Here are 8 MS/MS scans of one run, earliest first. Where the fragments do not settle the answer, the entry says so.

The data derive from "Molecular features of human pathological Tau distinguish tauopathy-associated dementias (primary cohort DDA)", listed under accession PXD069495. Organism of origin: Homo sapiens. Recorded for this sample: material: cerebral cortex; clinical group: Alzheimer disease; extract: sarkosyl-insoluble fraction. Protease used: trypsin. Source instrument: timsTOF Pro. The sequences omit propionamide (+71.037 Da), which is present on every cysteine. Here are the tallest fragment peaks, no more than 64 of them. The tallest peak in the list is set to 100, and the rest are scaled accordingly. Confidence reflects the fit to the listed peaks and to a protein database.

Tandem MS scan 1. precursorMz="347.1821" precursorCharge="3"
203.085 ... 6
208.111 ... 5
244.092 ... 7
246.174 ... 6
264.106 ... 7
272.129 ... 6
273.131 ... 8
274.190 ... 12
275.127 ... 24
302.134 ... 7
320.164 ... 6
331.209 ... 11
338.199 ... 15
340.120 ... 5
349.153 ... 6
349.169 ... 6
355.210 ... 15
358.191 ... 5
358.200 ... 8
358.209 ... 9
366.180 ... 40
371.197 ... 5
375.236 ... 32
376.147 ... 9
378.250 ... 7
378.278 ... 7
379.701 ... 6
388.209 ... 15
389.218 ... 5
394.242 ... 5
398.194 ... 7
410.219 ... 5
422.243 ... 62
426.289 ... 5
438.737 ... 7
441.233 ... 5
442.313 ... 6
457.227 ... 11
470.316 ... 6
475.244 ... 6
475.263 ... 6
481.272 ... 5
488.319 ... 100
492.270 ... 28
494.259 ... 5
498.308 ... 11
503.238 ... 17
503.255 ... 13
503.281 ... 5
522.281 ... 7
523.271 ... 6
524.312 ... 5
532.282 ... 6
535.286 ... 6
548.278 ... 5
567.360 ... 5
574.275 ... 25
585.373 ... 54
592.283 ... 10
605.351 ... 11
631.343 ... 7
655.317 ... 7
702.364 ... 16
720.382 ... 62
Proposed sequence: YGVDLHHAK [high, 98%]
Assigned peaks:
203.085 ... 6 [b2-H2O]
208.111 ... 5 [n/a]
244.092 ... 7 [n/a]
246.174 ... 6 [n/a]
264.106 ... 7 [n/a]
272.129 ... 6 [n/a]
273.131 ... 8 [n/a]
274.190 ... 12 [n/a]
275.127 ... 24 [n/a]
302.134 ... 7 [n/a]
320.164 ... 6 [b3]
331.209 ... 11 [n/a]
338.199 ... 15 [n/a]
340.120 ... 5 [n/a]
349.153 ... 6 [n/a]
349.169 ... 6 [n/a]
355.210 ... 15 [y3]
358.191 ... 5 [n/a]
358.200 ... 8 [n/a]
358.209 ... 9 [n/a]
366.180 ... 40 [n/a]
371.197 ... 5 [n/a]
375.236 ... 32 [n/a]
376.147 ... 9 [n/a]
378.250 ... 7 [n/a]
378.278 ... 7 [n/a]
379.701 ... 6 [n/a]
388.209 ... 15 [n/a]
389.218 ... 5 [n/a]
394.242 ... 5 [n/a]
398.194 ... 7 [n/a]
410.219 ... 5 [n/a]
422.243 ... 62 [n/a]
426.289 ... 5 [n/a]
438.737 ... 7 [y8++]
441.233 ... 5 [n/a]
442.313 ... 6 [n/a]
457.227 ... 11 [n/a]
470.316 ... 6 [n/a]
475.244 ... 6 [y4-NH3]
475.263 ... 6 [n/a]
481.272 ... 5 [n/a]
488.319 ... 100 [n/a]
492.270 ... 28 [y4]
494.259 ... 5 [n/a]
498.308 ... 11 [n/a]
503.238 ... 17 [n/a]
503.255 ... 13 [n/a]
503.281 ... 5 [n/a]
522.281 ... 7 [n/a]
523.271 ... 6 [n/a]
524.312 ... 5 [n/a]
532.282 ... 6 [n/a]
535.286 ... 6 [n/a]
548.278 ... 5 [b5]
567.360 ... 5 [n/a]
574.275 ... 25 [n/a]
585.373 ... 54 [n/a]
592.283 ... 10 [n/a]
605.351 ... 11 [y5]
631.343 ... 7 [n/a]
655.317 ... 7 [n/a]
702.364 ... 16 [y6-H2O]
720.382 ... 62 [y6]

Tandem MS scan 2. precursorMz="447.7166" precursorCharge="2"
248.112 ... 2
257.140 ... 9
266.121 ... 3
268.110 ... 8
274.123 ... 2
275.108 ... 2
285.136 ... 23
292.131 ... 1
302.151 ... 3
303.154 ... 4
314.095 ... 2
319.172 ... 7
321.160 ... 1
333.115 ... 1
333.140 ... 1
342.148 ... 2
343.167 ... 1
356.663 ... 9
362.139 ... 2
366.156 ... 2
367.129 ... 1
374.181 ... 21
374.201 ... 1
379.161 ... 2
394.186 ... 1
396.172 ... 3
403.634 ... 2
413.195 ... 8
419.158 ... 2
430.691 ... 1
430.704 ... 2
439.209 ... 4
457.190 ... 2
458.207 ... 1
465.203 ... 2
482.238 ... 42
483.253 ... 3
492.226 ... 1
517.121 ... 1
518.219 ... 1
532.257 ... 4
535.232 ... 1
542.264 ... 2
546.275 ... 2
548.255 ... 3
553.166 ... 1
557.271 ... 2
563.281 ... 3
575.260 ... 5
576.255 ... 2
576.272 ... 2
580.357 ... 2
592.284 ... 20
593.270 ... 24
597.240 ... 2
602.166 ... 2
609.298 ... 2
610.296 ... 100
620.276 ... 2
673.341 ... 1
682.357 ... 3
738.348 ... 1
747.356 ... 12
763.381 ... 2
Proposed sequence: FHQYSGR [fairly high, 95%]
Assigned peaks:
248.112 ... 2 [n/a]
257.140 ... 9 [a2]
266.121 ... 3 [n/a]
268.110 ... 8 [n/a]
274.123 ... 2 [n/a]
275.108 ... 2 [n/a]
285.136 ... 23 [b2]
292.131 ... 1 [int. QY]
302.151 ... 3 [y3-NH3]
303.154 ... 4 [n/a]
314.095 ... 2 [n/a]
319.172 ... 7 [y3]
321.160 ... 1 [n/a]
333.115 ... 1 [n/a]
333.140 ... 1 [n/a]
342.148 ... 2 [n/a]
343.167 ... 1 [n/a]
356.663 ... 9 [n/a]
362.139 ... 2 [n/a]
366.156 ... 2 [n/a]
367.129 ... 1 [n/a]
374.181 ... 21 [y6++]
374.201 ... 1 [n/a]
379.161 ... 2 [int. QYS]
394.186 ... 1 [n/a]
396.172 ... 3 [b3-NH3]
403.634 ... 2 [n/a]
413.195 ... 8 [b3]
419.158 ... 2 [n/a]
430.691 ... 1 [n/a]
430.704 ... 2 [n/a]
439.209 ... 4 [n/a]
457.190 ... 2 [n/a]
458.207 ... 1 [n/a]
465.203 ... 2 [n/a]
482.238 ... 42 [y4]
483.253 ... 3 [n/a]
492.226 ... 1 [n/a]
517.121 ... 1 [n/a]
518.219 ... 1 [n/a]
532.257 ... 4 [n/a]
535.232 ... 1 [n/a]
542.264 ... 2 [n/a]
546.275 ... 2 [n/a]
548.255 ... 3 [n/a]
553.166 ... 1 [n/a]
557.271 ... 2 [n/a]
563.281 ... 3 [n/a]
575.260 ... 5 [n/a]
576.255 ... 2 [b4]
576.272 ... 2 [n/a]
580.357 ... 2 [n/a]
592.284 ... 20 [y5-H2O]
593.270 ... 24 [y5-NH3]
597.240 ... 2 [n/a]
602.166 ... 2 [n/a]
609.298 ... 2 [n/a]
610.296 ... 100 [y5]
620.276 ... 2 [n/a]
673.341 ... 1 [n/a]
682.357 ... 3 [n/a]
738.348 ... 1 [n/a]
747.356 ... 12 [y6]
763.381 ... 2 [n/a]

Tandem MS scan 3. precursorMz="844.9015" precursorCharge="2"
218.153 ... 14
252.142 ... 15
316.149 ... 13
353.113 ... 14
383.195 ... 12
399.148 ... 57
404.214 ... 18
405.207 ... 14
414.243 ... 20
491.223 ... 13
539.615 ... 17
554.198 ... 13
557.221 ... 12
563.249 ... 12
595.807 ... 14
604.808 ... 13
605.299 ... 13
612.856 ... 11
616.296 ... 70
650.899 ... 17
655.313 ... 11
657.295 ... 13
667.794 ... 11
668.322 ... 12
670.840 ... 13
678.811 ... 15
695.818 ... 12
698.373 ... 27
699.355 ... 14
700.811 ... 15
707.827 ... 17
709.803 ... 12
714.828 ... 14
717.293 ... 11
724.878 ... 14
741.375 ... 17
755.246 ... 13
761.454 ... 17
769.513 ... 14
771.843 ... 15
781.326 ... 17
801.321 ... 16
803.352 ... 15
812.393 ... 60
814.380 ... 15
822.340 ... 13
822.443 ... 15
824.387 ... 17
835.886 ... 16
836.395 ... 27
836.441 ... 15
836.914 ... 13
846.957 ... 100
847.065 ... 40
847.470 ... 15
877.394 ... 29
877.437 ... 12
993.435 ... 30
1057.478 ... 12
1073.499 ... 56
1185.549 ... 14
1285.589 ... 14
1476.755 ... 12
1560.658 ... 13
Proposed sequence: GTVRPAN(deam)DFNPDADAK [low, 50%]
Assigned peaks:
218.153 ... 14 [y2]
252.142 ... 15 [n/a]
316.149 ... 13 [y3-NH3]
353.113 ... 14 [n/a]
383.195 ... 12 [n/a]
399.148 ... 57 [int. PAN(deam)D]
404.214 ... 18 [y4]
405.207 ... 14 [n/a]
414.243 ... 20 [b4]
491.223 ... 13 [n/a]
539.615 ... 17 [n/a]
554.198 ... 13 [n/a]
557.221 ... 12 [n/a]
563.249 ... 12 [n/a]
595.807 ... 14 [n/a]
604.808 ... 13 [n/a]
605.299 ... 13 [n/a]
612.856 ... 11 [n/a]
616.296 ... 70 [y6]
650.899 ... 17 [n/a]
655.313 ... 11 [n/a]
657.295 ... 13 [n/a]
667.794 ... 11 [n/a]
668.322 ... 12 [n/a]
670.840 ... 13 [n/a]
678.811 ... 15 [b13++]
695.818 ... 12 [n/a]
698.373 ... 27 [n/a]
699.355 ... 14 [n/a]
700.811 ... 15 [n/a]
707.827 ... 17 [y13-NH3++]
709.803 ... 12 [n/a]
714.828 ... 14 [n/a]
717.293 ... 11 [n/a]
724.878 ... 14 [n/a]
741.375 ... 17 [n/a]
755.246 ... 13 [n/a]
761.454 ... 17 [n/a]
769.513 ... 14 [n/a]
771.843 ... 15 [b15++]
781.326 ... 17 [n/a]
801.321 ... 16 [n/a]
803.352 ... 15 [n/a]
812.393 ... 60 [b8]
814.380 ... 15 [n/a]
822.340 ... 13 [n/a]
822.443 ... 15 [n/a]
824.387 ... 17 [n/a]
835.886 ... 16 [precursor-H2O++]
836.395 ... 27 [precursor-NH3++]
836.441 ... 15 [n/a]
836.914 ... 13 [n/a]
846.957 ... 100 [n/a]
847.065 ... 40 [n/a]
847.470 ... 15 [n/a]
877.394 ... 29 [y8]
877.437 ... 12 [n/a]
993.435 ... 30 [n/a]
1057.478 ... 12 [n/a]
1073.499 ... 56 [b10]
1185.549 ... 14 [n/a]
1285.589 ... 14 [b12]
1476.755 ... 12 [n/a]
1560.658 ... 13 [n/a]

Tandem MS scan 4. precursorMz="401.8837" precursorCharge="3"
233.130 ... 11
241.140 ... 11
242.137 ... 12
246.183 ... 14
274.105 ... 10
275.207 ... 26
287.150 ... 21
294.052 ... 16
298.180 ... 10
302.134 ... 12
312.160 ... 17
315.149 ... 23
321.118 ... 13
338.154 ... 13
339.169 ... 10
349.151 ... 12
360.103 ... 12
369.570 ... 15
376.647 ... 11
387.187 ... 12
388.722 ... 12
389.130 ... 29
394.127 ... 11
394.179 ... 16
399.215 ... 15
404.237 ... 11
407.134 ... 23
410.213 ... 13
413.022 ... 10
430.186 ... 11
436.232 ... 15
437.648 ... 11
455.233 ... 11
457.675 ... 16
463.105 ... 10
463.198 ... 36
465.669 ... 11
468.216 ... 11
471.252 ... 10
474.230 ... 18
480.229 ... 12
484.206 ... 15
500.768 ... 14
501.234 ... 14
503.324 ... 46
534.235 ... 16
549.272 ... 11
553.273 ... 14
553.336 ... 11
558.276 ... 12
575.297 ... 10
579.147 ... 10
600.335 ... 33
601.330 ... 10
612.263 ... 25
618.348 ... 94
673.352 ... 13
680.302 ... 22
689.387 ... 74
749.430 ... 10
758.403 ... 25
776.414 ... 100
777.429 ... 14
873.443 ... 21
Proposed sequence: WQLSADDLKK [high, 99%]
Assigned peaks:
233.130 ... 11 [n/a]
241.140 ... 11 [n/a]
242.137 ... 12 [n/a]
246.183 ... 14 [n/a]
274.105 ... 10 [int. SAD]
275.207 ... 26 [y2]
287.150 ... 21 [a2]
294.052 ... 16 [n/a]
298.180 ... 10 [n/a]
302.134 ... 12 [n/a]
312.160 ... 17 [n/a]
315.149 ... 23 [b2]
321.118 ... 13 [n/a]
338.154 ... 13 [n/a]
339.169 ... 10 [n/a]
349.151 ... 12 [n/a]
360.103 ... 12 [n/a]
369.570 ... 15 [n/a]
376.647 ... 11 [n/a]
387.187 ... 12 [int. LSAD]
388.722 ... 12 [n/a]
389.130 ... 29 [int. SADD]
394.127 ... 11 [n/a]
394.179 ... 16 [n/a]
399.215 ... 15 [n/a]
404.237 ... 11 [n/a]
407.134 ... 23 [n/a]
410.213 ... 13 [b3-H2O]
413.022 ... 10 [n/a]
430.186 ... 11 [n/a]
436.232 ... 15 [n/a]
437.648 ... 11 [n/a]
455.233 ... 11 [n/a]
457.675 ... 16 [n/a]
463.105 ... 10 [n/a]
463.198 ... 36 [n/a]
465.669 ... 11 [n/a]
468.216 ... 11 [n/a]
471.252 ... 10 [n/a]
474.230 ... 18 [n/a]
480.229 ... 12 [n/a]
484.206 ... 15 [n/a]
500.768 ... 14 [y9-NH3++]
501.234 ... 14 [n/a]
503.324 ... 46 [y4]
534.235 ... 16 [n/a]
549.272 ... 11 [n/a]
553.273 ... 14 [n/a]
553.336 ... 11 [n/a]
558.276 ... 12 [n/a]
575.297 ... 10 [n/a]
579.147 ... 10 [n/a]
600.335 ... 33 [y5-H2O]
601.330 ... 10 [y5-NH3]
612.263 ... 25 [n/a]
618.348 ... 94 [y5]
673.352 ... 13 [n/a]
680.302 ... 22 [n/a]
689.387 ... 74 [y6]
749.430 ... 10 [n/a]
758.403 ... 25 [y7-H2O]
776.414 ... 100 [y7]
777.429 ... 14 [n/a]
873.443 ... 21 [n/a]

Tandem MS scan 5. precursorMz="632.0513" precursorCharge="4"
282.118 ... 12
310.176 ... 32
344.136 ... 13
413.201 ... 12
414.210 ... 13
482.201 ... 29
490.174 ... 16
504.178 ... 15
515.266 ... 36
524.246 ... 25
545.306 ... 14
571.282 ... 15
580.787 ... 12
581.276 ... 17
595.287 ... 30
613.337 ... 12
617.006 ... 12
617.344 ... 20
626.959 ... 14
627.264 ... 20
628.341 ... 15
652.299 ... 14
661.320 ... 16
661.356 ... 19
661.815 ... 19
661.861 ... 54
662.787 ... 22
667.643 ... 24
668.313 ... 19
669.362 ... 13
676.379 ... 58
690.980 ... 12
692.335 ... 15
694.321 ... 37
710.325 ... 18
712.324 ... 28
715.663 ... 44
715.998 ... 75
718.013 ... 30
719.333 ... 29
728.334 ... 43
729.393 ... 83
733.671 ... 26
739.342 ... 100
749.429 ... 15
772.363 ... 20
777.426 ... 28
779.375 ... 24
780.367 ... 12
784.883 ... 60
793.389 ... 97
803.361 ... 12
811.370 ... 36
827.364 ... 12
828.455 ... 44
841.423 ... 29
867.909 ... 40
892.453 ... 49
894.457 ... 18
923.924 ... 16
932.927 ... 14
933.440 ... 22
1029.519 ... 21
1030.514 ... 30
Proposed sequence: (pyro)-EVVAGSHELGQDYEHVTM(ox)LQER [low, 60%]
Assigned peaks:
282.118 ... 12 [int. GSH]
310.176 ... 32 [b3]
344.136 ... 13 [n/a]
413.201 ... 12 [n/a]
414.210 ... 13 [y3-H2O]
482.201 ... 29 [n/a]
490.174 ... 16 [n/a]
504.178 ... 15 [n/a]
515.266 ... 36 [y8++]
524.246 ... 25 [n/a]
545.306 ... 14 [y4]
571.282 ... 15 [n/a]
580.787 ... 12 [n/a]
581.276 ... 17 [n/a]
595.287 ... 30 [n/a]
613.337 ... 12 [n/a]
617.006 ... 12 [n/a]
617.344 ... 20 [n/a]
626.959 ... 14 [n/a]
627.264 ... 20 [n/a]
628.341 ... 15 [y5-CH4SO]
652.299 ... 14 [n/a]
661.320 ... 16 [y10++]
661.356 ... 19 [n/a]
661.815 ... 19 [n/a]
661.861 ... 54 [n/a]
662.787 ... 22 [n/a]
667.643 ... 24 [y16+++]
668.313 ... 19 [n/a]
669.362 ... 13 [n/a]
676.379 ... 58 [n/a]
690.980 ... 12 [n/a]
692.335 ... 15 [y5]
694.321 ... 37 [n/a]
710.325 ... 18 [y11-NH3++]
712.324 ... 28 [n/a]
715.663 ... 44 [y18+++]
715.998 ... 75 [y18+++ iso1]
718.013 ... 30 [n/a]
719.333 ... 29 [n/a]
728.334 ... 43 [n/a]
729.393 ... 83 [y6-CH4SO]
733.671 ... 26 [n/a]
739.342 ... 100 [y19+++]
749.429 ... 15 [n/a]
772.363 ... 20 [y20+++]
777.426 ... 28 [n/a]
779.375 ... 24 [y13-CH4SO++]
780.367 ... 12 [n/a]
784.883 ... 60 [n/a]
793.389 ... 97 [y6]
803.361 ... 12 [n/a]
811.370 ... 36 [y13++]
827.364 ... 12 [n/a]
828.455 ... 44 [y7-CH4SO]
841.423 ... 29 [n/a]
867.909 ... 40 [y14++]
892.453 ... 49 [y7]
894.457 ... 18 [n/a]
923.924 ... 16 [y15-NH3++]
932.927 ... 14 [n/a]
933.440 ... 22 [n/a]
1029.519 ... 21 [y8]
1030.514 ... 30 [n/a]

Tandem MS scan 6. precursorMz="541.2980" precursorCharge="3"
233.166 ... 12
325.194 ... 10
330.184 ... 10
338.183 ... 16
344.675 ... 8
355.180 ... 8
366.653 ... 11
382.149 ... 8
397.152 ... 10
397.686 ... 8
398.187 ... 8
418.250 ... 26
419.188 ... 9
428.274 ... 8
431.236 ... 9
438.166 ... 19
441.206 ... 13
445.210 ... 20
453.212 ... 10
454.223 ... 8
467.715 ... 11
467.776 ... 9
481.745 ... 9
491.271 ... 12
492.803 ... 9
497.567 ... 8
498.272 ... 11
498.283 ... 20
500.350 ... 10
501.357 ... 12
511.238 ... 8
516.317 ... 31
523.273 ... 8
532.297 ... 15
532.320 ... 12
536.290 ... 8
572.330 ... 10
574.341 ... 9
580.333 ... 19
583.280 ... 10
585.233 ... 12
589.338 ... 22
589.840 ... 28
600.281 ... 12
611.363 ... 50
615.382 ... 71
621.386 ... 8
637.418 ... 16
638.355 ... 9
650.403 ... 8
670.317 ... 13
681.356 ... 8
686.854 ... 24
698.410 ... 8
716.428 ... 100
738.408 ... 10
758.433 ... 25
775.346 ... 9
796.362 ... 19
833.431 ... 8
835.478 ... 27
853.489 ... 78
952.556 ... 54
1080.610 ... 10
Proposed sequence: FLS(-h2o)DPQVHTVLVER [low, 45%]; alternatively FLSD(-h2o)PQVHTVLVER [low, 40%]
Assigned peaks for the leading candidate:
233.166 ... 12 [a2]
325.194 ... 10 [n/a]
330.184 ... 10 [b3]
338.183 ... 16 [int. VHT]
344.675 ... 8 [n/a]
355.180 ... 8 [n/a]
366.653 ... 11 [n/a]
382.149 ... 8 [n/a]
397.152 ... 10 [n/a]
397.686 ... 8 [n/a]
398.187 ... 8 [n/a]
418.250 ... 26 [y7-H2O++]
419.188 ... 9 [n/a]
428.274 ... 8 [n/a]
431.236 ... 9 [n/a]
438.166 ... 19 [n/a]
441.206 ... 13 [n/a]
445.210 ... 20 [b4]
453.212 ... 10 [n/a]
454.223 ... 8 [n/a]
467.715 ... 11 [n/a]
467.776 ... 9 [y8-H2O++]
481.745 ... 9 [n/a]
491.271 ... 12 [n/a]
492.803 ... 9 [n/a]
497.567 ... 8 [n/a]
498.272 ... 11 [n/a]
498.283 ... 20 [n/a]
500.350 ... 10 [n/a]
501.357 ... 12 [n/a]
511.238 ... 8 [n/a]
516.317 ... 31 [y4]
523.273 ... 8 [n/a]
532.297 ... 15 [y9-NH3++]
532.320 ... 12 [n/a]
536.290 ... 8 [n/a]
572.330 ... 10 [n/a]
574.341 ... 9 [n/a]
580.333 ... 19 [y10-H2O++]
583.280 ... 10 [n/a]
585.233 ... 12 [n/a]
589.338 ... 22 [y10++]
589.840 ... 28 [y10++ iso1]
600.281 ... 12 [n/a]
611.363 ... 50 [n/a]
615.382 ... 71 [y5]
621.386 ... 8 [n/a]
637.418 ... 16 [n/a]
638.355 ... 9 [n/a]
650.403 ... 8 [n/a]
670.317 ... 13 [b6]
681.356 ... 8 [y12++]
686.854 ... 24 [n/a]
698.410 ... 8 [y6-H2O]
716.428 ... 100 [y6]
738.408 ... 10 [n/a]
758.433 ... 25 [n/a]
775.346 ... 9 [n/a]
796.362 ... 19 [n/a]
833.431 ... 8 [n/a]
835.478 ... 27 [y7-H2O]
853.489 ... 78 [y7]
952.556 ... 54 [y8]
1080.610 ... 10 [y9]

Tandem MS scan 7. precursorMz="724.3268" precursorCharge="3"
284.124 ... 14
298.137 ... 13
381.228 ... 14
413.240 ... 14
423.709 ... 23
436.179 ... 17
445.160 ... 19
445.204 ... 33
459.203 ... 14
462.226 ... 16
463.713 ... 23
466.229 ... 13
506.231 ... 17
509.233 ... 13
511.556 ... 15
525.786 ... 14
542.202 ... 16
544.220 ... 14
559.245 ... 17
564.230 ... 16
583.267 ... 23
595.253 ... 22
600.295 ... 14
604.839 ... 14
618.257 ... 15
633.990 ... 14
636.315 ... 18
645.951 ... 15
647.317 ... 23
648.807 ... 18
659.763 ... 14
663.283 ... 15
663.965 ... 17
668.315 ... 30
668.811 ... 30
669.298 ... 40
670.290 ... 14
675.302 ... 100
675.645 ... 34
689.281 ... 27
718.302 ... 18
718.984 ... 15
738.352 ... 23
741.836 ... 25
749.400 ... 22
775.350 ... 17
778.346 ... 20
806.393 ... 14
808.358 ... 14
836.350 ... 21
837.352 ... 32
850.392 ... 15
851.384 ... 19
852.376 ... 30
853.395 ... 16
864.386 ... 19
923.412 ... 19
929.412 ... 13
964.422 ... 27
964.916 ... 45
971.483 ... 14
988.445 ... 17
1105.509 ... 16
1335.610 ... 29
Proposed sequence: FPAEDEFPDLSAHN(deam)NHMAK [low, 55%]; alternatively FPAEDEFPDLSAHNN(deam)HMAK [very low, 5%]
Assigned peaks for the leading candidate:
284.124 ... 14 [n/a]
298.137 ... 13 [n/a]
381.228 ... 14 [n/a]
413.240 ... 14 [n/a]
423.709 ... 23 [n/a]
436.179 ... 17 [n/a]
445.160 ... 19 [int. AEDE]
445.204 ... 33 [b4]
459.203 ... 14 [n/a]
462.226 ... 16 [n/a]
463.713 ... 23 [n/a]
466.229 ... 13 [n/a]
506.231 ... 17 [n/a]
509.233 ... 13 [n/a]
511.556 ... 15 [n/a]
525.786 ... 14 [n/a]
542.202 ... 16 [n/a]
544.220 ... 14 [n/a]
559.245 ... 17 [n/a]
564.230 ... 16 [n/a]
583.267 ... 23 [y5-NH3]
595.253 ... 22 [n/a]
600.295 ... 14 [y5]
604.839 ... 14 [n/a]
618.257 ... 15 [n/a]
633.990 ... 14 [n/a]
636.315 ... 18 [n/a]
645.951 ... 15 [n/a]
647.317 ... 23 [n/a]
648.807 ... 18 [n/a]
659.763 ... 14 [n/a]
663.283 ... 15 [n/a]
663.965 ... 17 [n/a]
668.315 ... 30 [y12++]
668.811 ... 30 [y12++ iso1]
669.298 ... 40 [n/a]
670.290 ... 14 [n/a]
675.302 ... 100 [y18+++]
675.645 ... 34 [n/a]
689.281 ... 27 [b6]
718.302 ... 18 [n/a]
718.984 ... 15 [n/a]
738.352 ... 23 [n/a]
741.836 ... 25 [y13++]
749.400 ... 22 [n/a]
775.350 ... 17 [n/a]
778.346 ... 20 [n/a]
806.393 ... 14 [n/a]
808.358 ... 14 [n/a]
836.350 ... 21 [b7]
837.352 ... 32 [n/a]
850.392 ... 15 [n/a]
851.384 ... 19 [n/a]
852.376 ... 30 [y7]
853.395 ... 16 [n/a]
864.386 ... 19 [n/a]
923.412 ... 19 [y8]
929.412 ... 13 [n/a]
964.422 ... 27 [n/a]
964.916 ... 45 [n/a]
971.483 ... 14 [n/a]
988.445 ... 17 [n/a]
1105.509 ... 16 [y10-H2O]
1335.610 ... 29 [y12]

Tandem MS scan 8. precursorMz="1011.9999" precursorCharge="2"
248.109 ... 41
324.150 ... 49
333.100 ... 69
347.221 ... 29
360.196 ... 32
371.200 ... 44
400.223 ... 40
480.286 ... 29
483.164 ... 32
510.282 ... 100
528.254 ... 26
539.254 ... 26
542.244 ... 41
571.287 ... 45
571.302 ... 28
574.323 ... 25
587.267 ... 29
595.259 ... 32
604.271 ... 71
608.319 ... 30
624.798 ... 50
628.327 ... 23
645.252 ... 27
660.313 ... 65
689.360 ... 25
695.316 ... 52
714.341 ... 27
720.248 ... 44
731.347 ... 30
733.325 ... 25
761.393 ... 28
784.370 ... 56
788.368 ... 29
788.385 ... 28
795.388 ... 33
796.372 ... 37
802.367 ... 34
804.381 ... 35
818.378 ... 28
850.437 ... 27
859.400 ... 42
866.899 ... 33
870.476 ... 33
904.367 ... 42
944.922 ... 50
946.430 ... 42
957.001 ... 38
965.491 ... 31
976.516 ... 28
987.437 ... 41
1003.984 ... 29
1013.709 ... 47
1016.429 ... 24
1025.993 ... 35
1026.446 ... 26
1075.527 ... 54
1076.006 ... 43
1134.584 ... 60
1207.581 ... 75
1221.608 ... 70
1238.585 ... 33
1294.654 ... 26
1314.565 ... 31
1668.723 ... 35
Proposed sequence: APATMSTAASGTTMGLVEQAK [low, 60%]
Assigned peaks:
248.109 ... 41 [n/a]
324.150 ... 49 [n/a]
333.100 ... 69 [n/a]
347.221 ... 29 [n/a]
360.196 ... 32 [n/a]
371.200 ... 44 [n/a]
400.223 ... 40 [n/a]
480.286 ... 29 [n/a]
483.164 ... 32 [n/a]
510.282 ... 100 [n/a]
528.254 ... 26 [n/a]
539.254 ... 26 [n/a]
542.244 ... 41 [n/a]
571.287 ... 45 [n/a]
571.302 ... 28 [n/a]
574.323 ... 25 [y5]
587.267 ... 29 [n/a]
595.259 ... 32 [n/a]
604.271 ... 71 [n/a]
608.319 ... 30 [n/a]
624.798 ... 50 [n/a]
628.327 ... 23 [n/a]
645.252 ... 27 [n/a]
660.313 ... 65 [b7]
689.360 ... 25 [n/a]
695.316 ... 52 [n/a]
714.341 ... 27 [n/a]
720.248 ... 44 [n/a]
731.347 ... 30 [b8]
733.325 ... 25 [n/a]
761.393 ... 28 [n/a]
784.370 ... 56 [b9-H2O]
788.368 ... 29 [n/a]
788.385 ... 28 [n/a]
795.388 ... 33 [n/a]
796.372 ... 37 [n/a]
802.367 ... 34 [b9]
804.381 ... 35 [n/a]
818.378 ... 28 [n/a]
850.437 ... 27 [n/a]
859.400 ... 42 [n/a]
866.899 ... 33 [n/a]
870.476 ... 33 [n/a]
904.367 ... 42 [n/a]
944.922 ... 50 [n/a]
946.430 ... 42 [b11]
957.001 ... 38 [n/a]
965.491 ... 31 [n/a]
976.516 ... 28 [y9]
987.437 ... 41 [n/a]
1003.984 ... 29 [n/a]
1013.709 ... 47 [n/a]
1016.429 ... 24 [n/a]
1025.993 ... 35 [n/a]
1026.446 ... 26 [n/a]
1075.527 ... 54 [n/a]
1076.006 ... 43 [n/a]
1134.584 ... 60 [y11]
1207.581 ... 75 [n/a]
1221.608 ... 70 [y12]
1238.585 ... 33 [n/a]
1294.654 ... 26 [n/a]
1314.565 ... 31 [n/a]
1668.723 ... 35 [n/a]